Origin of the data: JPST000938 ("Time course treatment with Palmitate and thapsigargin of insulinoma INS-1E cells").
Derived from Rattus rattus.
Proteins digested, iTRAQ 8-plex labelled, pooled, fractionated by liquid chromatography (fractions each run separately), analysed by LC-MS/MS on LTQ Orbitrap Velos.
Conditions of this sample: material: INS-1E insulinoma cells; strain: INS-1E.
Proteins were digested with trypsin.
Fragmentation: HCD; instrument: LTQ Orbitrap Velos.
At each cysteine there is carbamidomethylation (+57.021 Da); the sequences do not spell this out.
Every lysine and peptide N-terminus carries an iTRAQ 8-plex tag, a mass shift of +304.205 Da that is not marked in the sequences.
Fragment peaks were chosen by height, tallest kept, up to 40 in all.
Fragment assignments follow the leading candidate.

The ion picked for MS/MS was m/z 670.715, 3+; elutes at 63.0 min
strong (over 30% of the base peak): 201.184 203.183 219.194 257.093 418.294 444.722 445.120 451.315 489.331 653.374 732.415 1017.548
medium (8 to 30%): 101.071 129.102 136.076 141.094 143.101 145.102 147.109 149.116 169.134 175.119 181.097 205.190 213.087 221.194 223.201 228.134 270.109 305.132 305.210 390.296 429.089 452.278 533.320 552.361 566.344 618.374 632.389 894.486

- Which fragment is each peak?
  451.315 [y1 +K], 566.344 [y2 +D], 653.374 [y3 +S], 418.294 [b1 +I], 489.331 [b2 +A], 618.374 [b3 +E], 732.415 [b4 +N], 1017.548 [b7 +LGD], 390.296 [a1], 101.071 [imm(Q)], 305.210 [whole tag]

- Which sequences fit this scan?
  IAENLGDVQISDK
Confidence: high
Other contenders: nothing close

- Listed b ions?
  b1, b2, b3, b4 and b7.